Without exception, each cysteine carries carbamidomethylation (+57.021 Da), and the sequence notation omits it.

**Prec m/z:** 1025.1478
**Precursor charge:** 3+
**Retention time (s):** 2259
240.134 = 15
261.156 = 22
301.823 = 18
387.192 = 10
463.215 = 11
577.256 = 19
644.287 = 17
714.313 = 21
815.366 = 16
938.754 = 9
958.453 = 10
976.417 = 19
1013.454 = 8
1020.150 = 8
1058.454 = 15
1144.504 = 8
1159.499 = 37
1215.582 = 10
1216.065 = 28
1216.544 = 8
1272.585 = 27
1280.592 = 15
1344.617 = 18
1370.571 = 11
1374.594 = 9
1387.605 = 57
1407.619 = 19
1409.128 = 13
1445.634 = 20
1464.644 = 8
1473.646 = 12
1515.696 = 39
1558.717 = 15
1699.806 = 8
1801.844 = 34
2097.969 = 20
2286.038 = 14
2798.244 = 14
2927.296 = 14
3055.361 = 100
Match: KEEGAEGSTSPATEALKDITNETHNSDNK - 99%
Modified residues: none
Molecular formula: C124H201N37O54
Theoretical neutral mass: 3072.4120 Da
Precursor error: +3.1 ppm
Bonds covered: 17 of 28
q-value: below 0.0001
Organism: Sordaria macrospora
Interpreted peaks:
m/z 261.156: y2
m/z 463.215: y4
m/z 577.256: y5
m/z 714.313: y6
m/z 815.366: y7
m/z 1058.454: y9
m/z 1159.499: y10
m/z 1272.585: y11
m/z 1387.605: y12
m/z 1515.696: y13
m/z 1699.806: y15
m/z 2097.969: y19
m/z 1215.582: y23 2+
m/z 387.192: b3
m/z 644.287: b6
m/z 976.417: b10
m/z 1144.504: b12
m/z 1374.594: b14
m/z 1445.634: b15
m/z 1558.717: b16
m/z 1801.844: b18
m/z 2927.296: b28
m/z 1370.571: y12-NH3
m/z 2798.244: y27-H2O
m/z 1464.644: y28-NH3 2+
m/z 240.134: b2-H2O

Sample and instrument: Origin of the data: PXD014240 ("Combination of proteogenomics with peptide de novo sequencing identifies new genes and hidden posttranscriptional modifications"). The biological source of the sample is Sordaria macrospora. For digestion, trypsin was used.